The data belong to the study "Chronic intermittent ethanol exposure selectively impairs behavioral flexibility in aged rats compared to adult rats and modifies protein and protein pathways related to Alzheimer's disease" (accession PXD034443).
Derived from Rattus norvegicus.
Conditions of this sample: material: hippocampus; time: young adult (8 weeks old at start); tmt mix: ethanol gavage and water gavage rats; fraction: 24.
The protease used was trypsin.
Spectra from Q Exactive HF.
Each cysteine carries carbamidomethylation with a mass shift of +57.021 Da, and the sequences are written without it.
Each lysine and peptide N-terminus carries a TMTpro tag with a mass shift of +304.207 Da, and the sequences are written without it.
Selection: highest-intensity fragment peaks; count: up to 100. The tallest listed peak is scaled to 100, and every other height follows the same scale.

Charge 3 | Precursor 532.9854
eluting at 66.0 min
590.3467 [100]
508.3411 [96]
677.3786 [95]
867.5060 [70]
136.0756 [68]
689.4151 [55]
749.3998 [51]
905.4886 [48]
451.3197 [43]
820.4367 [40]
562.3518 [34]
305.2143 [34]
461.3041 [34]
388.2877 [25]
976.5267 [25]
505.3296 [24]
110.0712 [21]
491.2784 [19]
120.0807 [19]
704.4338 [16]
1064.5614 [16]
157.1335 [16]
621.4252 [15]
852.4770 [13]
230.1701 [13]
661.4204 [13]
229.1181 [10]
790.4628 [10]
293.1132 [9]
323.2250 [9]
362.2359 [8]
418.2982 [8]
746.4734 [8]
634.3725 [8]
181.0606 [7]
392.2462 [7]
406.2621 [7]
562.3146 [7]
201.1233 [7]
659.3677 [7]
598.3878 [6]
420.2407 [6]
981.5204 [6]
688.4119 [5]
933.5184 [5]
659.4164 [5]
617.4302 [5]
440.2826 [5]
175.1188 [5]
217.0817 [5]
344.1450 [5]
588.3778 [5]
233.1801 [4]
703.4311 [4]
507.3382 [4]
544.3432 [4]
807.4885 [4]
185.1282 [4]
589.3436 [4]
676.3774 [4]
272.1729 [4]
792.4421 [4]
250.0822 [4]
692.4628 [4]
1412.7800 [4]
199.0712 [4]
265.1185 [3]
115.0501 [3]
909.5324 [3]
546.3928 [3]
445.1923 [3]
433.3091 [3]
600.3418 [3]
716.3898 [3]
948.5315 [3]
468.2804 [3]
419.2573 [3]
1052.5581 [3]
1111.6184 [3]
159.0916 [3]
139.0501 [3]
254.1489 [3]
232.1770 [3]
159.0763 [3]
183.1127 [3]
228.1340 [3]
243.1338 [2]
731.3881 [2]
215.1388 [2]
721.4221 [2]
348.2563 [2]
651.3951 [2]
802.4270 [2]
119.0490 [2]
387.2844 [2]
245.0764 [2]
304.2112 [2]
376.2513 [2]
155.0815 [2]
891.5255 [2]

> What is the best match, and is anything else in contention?
GVTDLDAIGK
Conf.: 99%

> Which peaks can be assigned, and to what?
cleaved tag at 305.2143; int DLD at 344.1450; b1 at 362.2359; a2 at 433.3091; int TDLD at 445.1923; y1 at 451.3197; b2 at 461.3041; y2 at 508.3411; b3-H2O at 544.3432; b3 at 562.3518; y3 at 621.4252; b4-H2O at 659.3677; b4 at 677.3786; y4 at 692.4628; b5 at 790.4628; y5 at 807.4885; b6 at 905.4886; a7 at 948.5315; b7 at 976.5267

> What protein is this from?
Carboxyl-terminal PDZ ligand of neuronal nitric oxide synthase protein (Nos1ap, O54960), residues 231 to 240; it is shared, with other genes numbering 2.

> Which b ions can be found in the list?
b1, b2, b3, b4, b5, b6 and b7.